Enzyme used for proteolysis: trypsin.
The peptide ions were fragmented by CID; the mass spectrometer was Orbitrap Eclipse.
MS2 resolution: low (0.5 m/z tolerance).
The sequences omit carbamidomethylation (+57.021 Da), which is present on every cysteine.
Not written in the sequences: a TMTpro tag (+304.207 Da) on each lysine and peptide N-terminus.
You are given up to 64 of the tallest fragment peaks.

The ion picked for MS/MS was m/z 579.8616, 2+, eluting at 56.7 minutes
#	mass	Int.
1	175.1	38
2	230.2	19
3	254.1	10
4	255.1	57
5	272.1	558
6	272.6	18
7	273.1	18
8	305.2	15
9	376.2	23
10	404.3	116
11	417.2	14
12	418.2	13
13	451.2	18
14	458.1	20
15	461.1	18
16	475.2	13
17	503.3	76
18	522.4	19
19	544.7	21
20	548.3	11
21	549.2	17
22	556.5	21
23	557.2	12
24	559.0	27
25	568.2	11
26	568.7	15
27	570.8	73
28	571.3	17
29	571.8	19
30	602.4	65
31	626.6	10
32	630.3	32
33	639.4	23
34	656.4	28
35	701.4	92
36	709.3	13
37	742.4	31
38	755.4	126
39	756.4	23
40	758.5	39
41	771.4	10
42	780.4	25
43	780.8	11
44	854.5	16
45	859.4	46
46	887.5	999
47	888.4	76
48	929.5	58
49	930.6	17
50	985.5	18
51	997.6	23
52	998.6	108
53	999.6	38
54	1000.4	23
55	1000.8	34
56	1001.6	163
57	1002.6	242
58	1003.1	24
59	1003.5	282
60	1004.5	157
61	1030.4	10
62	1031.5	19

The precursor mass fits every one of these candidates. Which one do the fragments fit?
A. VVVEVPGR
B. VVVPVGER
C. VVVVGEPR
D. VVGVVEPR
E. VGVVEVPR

(C)
Matched b and y fragment ions: 7 for A, 8 for B, 12 for C, 8 for D and 6 for E.

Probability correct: 0.99
Peak assignments:
- y1 +R, 175.1
- y2 +P, 272.1
- y6, 656.4
- y7 +V, 755.4
- b1 +V, 404.3
- b2 +V, 503.3
- b3 +V, 602.4
- b4 +V, 701.4
- b5 +G, 758.5
- b6 +E, 887.5
- y2-NH3, 255.1
- y6-NH3, 639.4
- a1, 376.2
- a6, 859.4
- parent-H2O²⁺, 570.8
- y7+i, 756.4
- b6+i, 888.4